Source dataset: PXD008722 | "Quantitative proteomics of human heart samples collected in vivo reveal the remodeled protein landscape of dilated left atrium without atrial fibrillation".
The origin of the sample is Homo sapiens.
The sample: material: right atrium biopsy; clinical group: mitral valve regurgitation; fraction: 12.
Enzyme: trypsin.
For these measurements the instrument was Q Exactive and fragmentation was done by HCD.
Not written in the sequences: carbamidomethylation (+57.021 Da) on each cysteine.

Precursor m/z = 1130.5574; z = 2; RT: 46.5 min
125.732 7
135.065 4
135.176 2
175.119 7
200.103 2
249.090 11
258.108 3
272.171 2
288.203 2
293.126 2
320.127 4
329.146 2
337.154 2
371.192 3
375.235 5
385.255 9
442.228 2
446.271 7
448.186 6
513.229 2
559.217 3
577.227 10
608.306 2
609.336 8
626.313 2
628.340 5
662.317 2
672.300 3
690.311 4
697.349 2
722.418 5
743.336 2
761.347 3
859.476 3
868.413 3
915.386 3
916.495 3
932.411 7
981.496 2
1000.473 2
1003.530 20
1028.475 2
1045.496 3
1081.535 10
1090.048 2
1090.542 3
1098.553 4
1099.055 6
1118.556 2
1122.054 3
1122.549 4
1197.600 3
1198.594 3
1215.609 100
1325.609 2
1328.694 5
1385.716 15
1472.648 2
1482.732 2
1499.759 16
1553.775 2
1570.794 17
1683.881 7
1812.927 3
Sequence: M(+15.99)TAQELANGIPDSGHLYASIR, 99%
Mods: oxidation on M1 | Elemental formula: C96H154N28O33S | Precursor error: +2.2 ppm | Share of listed intensity explained: 84% | Cleavages seen: 19 of 20 | Observed mass: 2259.100 Da | Residues whose order the peaks leave open: M1-T2
Marked peaks:
175.119  y1
200.103  AQ internal
249.090  b2
258.108  QE internal
288.203  y2
320.127  b3
329.146  AQE internal
371.192  QEL internal
375.235  y3
442.228  AQEL internal
446.271  y4
448.186  b4
513.229  b5-CH4SO
559.217  b5-H2O
577.227  b5
608.306  y11^2
609.336  y5
626.313  b6-CH4SO
662.317  a6
672.300  b6-H2O
690.311  b6
697.349  b7-CH4SO
722.418  y6
743.336  b7-H2O
761.347  b7
859.476  y7
868.413  b9-CH4SO
915.386  b9-NH3
916.495  y8
932.411  b9
981.496  b10-CH4SO
1003.530  y9
1028.475  b10-NH3
1045.496  b10
1098.553  p-CH4SO^2
1099.055  p-CH4SO^2 isotope
1118.556  y10
1197.600  y11-H2O
1198.594  y11-NH3
1215.609  y11
1328.694  y12
1385.716  y13
1482.732  y14-NH3
1499.759  y14
1553.775  y15-NH3
1570.794  y15
1683.881  y16
1812.927  y17